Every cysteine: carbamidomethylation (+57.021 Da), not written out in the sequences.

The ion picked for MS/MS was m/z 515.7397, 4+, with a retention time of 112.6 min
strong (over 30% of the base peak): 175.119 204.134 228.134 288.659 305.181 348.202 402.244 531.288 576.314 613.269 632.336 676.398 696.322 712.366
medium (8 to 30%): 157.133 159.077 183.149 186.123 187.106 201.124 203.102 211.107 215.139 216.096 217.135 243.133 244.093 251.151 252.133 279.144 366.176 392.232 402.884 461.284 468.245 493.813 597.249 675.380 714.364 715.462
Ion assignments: y2 +GK = 204.134, y3 +T = 305.181, y4 +Y = 468.245, y6 +PF = 712.366, y10++ = 613.269, b3 +PIH = 348.202, b4 +L = 461.284, b5 +D = 576.314, b5++ = 288.659, b6 +V = 675.380, y2-H2O = 186.123, y2-NH3 = 187.106, b10-H2O++ = 597.249, a2 = 183.149, TG internal = 159.077, IH internal = 251.151, HLD internal = 366.176
Plausible peptides:
1) PIHLDVCSECHPFYTGK, 99%
Formula: C91H134N24O27S2
Calculated monoisotopic mass: 2058.9292 Da
Error: +0.3 ppm
Explained intensity: 48%
Bonds covered: 9 of 16
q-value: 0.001
Source protein: Large ribosomal subunit protein bL31 (rpmE, Q9HUD0)
Location: 31-47
Residues whose order the peaks leave open: P1-H3, S8-H11, P12-F13, G16-K17

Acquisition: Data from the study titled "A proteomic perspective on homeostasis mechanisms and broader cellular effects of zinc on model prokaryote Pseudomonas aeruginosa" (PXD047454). Taxon: Pseudomonas aeruginosa PAO1. Recorded for this sample: material: cells; medium: M9 minimal medium; time: 16 h (mid-log phase). The proteins underwent trypsin digestion. Tandem mass spectra were obtained on Q Exactive.